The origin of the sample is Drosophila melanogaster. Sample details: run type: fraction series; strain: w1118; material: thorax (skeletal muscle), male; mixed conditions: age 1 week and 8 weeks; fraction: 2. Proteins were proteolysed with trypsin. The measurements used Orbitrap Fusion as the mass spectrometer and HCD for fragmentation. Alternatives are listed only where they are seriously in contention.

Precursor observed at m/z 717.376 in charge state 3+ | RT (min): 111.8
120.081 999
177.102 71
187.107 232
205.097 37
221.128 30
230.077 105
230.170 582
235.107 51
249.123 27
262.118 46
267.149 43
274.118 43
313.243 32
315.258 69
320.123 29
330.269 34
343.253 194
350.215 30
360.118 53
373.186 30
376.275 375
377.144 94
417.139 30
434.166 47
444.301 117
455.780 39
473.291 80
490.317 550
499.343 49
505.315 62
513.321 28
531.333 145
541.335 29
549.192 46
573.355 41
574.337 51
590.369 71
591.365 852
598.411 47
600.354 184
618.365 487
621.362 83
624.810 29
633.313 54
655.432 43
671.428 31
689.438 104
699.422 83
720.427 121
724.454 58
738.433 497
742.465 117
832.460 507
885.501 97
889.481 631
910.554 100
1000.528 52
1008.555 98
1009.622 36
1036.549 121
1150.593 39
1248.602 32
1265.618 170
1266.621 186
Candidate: [TMT6plex]-LTSSVDGFNDFFTNK[TMT6plex] - 99%
Modifications: a TMT 6/10/11-plex tag on the N-terminus and a TMT 6/10/11-plex tag on K15; Formula: C92[13C]8H150N20[15N]2O30; Monoisotopic mass: 2149.1097 Da; Share of listed intensity explained: 87%; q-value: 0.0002; Measured neutral mass: 2149.106 Da; Stretches of unproven order: V5-D6
Peak identities: immonium F = 120.081 | y3 = 591.365 | b7 = 889.481 | tag ion = 230.170 | y2 = 490.317 | b6 = 832.460 | y4 = 738.433 | b4 = 618.365 | y1 = 376.275 | SV internal = 187.107 | b1 = 343.253 | b10 iso1 = 1266.621 | b4-H2O = 600.354 | b10 = 1265.618 | b3 = 531.333 | b8 = 1036.549 | y4-H2O = 720.427 | b2 = 444.301 | ND internal = 230.077 | a8 = 1008.555 | y5 = 885.501 | FND internal = 377.144 | b5-H2O = 699.422 | y2-NH3 = 473.291 | GF-CO internal = 177.102 | a4 = 590.369 | a1 = 315.258 | y6 = 1000.528 | y3-NH3 = 574.337 | DGFN internal = 434.166 | FN internal = 262.118 | y3-H2O = 573.355 | b9 = 1150.593 | GF internal = 205.097 | b10-NH3 = 1248.602 | FT-CO internal = 221.128 | DGF internal = 320.123 | b3-H2O = 513.321 | FT internal = 249.123